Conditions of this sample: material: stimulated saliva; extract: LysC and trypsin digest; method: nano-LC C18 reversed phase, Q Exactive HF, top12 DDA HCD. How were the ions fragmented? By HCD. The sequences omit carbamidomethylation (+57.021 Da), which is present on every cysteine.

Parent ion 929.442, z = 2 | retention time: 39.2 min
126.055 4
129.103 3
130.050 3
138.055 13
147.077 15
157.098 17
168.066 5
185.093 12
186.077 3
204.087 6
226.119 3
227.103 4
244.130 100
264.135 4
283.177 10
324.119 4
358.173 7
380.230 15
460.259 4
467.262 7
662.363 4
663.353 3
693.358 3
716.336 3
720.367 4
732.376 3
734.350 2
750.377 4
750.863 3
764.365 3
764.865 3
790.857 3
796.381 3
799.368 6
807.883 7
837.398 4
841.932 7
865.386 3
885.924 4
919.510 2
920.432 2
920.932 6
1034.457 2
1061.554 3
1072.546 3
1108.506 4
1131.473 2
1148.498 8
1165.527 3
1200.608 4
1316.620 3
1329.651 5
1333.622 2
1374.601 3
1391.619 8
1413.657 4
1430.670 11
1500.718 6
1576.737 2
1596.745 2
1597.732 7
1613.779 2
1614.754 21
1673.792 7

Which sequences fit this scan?
* SPPGKPQ[Deamidated]GPPQQEGNNPQ	confident, 99%

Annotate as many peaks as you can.
147.077: y1 | 244.130: y2 | 358.173: y3 | 1108.506: y10 | 1165.527: y11 | 1391.619: y13 | 1576.737: y15 | 1673.792: y16 | 837.398: y16^2 | 885.924: y17^2 | 185.093: b2 | 467.262: b5 | 693.358: b7 | 750.377: b8 | 1072.546: b11 | 1200.608: b12 | 1329.651: b13 | 1500.718: b15 | 750.863: b15^2 | 1614.754: b16 | 807.883: b16^2 | 130.050: y1-17 | 226.119: y2-18 | 227.103: y2-17 | 1148.498: y11-17 | 1374.601: y13-17 | 264.135: b3-18 | 732.376: b8-18 | 1596.745: b16-18 | 1597.732: b16-17 | 799.368: b16-17^2 | 157.098: a2 | 920.432: parent-18^2 | 920.932: parent-17^2 | 283.177: int(PGK) | 380.230: int(PPGK)

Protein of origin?
Basic salivary proline-rich protein 2 (PRB2, P02812), residues 361 to 378 (other genes whose proteins hold it: 1).

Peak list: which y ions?
y1, y2, y3, y10, y11, y13, y15, y16 and y17.

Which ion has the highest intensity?
The signal at m/z 244.130 corresponds to y2, namely the last 2 residues (PQ), charge 1+.